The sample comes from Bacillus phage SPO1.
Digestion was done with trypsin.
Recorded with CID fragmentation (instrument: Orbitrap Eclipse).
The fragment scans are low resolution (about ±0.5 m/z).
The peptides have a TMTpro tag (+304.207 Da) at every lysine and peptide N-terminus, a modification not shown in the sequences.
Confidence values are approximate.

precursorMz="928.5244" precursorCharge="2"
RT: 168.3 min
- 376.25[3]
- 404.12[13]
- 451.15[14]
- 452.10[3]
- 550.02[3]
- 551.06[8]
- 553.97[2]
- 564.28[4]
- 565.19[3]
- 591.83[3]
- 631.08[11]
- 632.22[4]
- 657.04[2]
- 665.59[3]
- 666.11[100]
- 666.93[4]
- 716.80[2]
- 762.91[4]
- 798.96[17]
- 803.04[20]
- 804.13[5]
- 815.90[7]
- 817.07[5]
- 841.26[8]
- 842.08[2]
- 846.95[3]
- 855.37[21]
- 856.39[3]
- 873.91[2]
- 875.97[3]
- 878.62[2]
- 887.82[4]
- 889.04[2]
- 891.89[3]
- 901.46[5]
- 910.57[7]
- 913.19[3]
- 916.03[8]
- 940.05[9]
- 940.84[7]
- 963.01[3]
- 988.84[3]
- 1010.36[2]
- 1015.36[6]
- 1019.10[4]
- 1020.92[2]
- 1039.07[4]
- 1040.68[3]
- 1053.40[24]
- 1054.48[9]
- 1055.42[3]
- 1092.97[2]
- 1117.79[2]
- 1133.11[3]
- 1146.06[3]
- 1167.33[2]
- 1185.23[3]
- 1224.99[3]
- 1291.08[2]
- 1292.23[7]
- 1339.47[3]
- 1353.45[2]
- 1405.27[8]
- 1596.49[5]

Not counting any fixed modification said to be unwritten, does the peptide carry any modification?
No, nothing to report.

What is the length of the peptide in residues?
14 residues in total.

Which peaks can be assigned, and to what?
- 1053.40: b7
- 803.04: y7
- 404.12: b1
- 631.08: b3
- 1054.48: b7 13C
- 841.26: b5
- 916.03: y8
- 1015.36: y9
- 1596.49: b12
- 804.13: y7 13C
- 632.22: b3 13C
- 1339.47: y12
- 1353.45: b10
- 842.08: b5 13C

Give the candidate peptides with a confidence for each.
VLNPIVIGNENEIQ (secure)

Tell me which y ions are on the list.
y7, y8, y9 and y12.